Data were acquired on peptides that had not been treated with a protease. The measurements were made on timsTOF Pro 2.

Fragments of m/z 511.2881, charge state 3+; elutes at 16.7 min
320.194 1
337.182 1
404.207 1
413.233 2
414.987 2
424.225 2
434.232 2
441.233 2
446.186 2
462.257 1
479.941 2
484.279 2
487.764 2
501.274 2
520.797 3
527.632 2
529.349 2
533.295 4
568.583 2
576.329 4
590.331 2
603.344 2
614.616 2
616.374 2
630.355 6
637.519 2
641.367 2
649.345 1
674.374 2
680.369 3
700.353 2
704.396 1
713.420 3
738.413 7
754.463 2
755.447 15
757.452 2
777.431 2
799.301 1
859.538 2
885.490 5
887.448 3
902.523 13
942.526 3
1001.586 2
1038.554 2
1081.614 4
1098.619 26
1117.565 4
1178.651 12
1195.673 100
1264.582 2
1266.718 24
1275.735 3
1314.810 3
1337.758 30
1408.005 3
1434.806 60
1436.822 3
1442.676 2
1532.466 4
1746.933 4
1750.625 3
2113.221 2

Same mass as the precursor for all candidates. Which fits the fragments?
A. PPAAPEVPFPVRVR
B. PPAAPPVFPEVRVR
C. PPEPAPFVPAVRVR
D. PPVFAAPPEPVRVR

Selected: B, PPAAPPVFPEVRVR. Count of matched b and y ions: 8 for A, 13 for B, 3 for C and 7 for D.

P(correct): 0.99
Peaks accounted for: y10 at 1195.673, y13 at 1434.806, y12 at 1337.758, y9 at 1098.619, y11 at 1266.718, y6 at 755.447, y7 at 902.523, y10-NH3 at 1178.651, y6-NH3 at 738.413, b7 at 630.355, y7-NH3 at 885.490, y9-NH3 at 1081.614, int PAAPPV at 533.295, y8 at 1001.586, y4 at 529.349, b8 at 777.431, y5-NH3 at 641.367, int EVRV at 484.279, b5 at 434.232, b4 at 337.182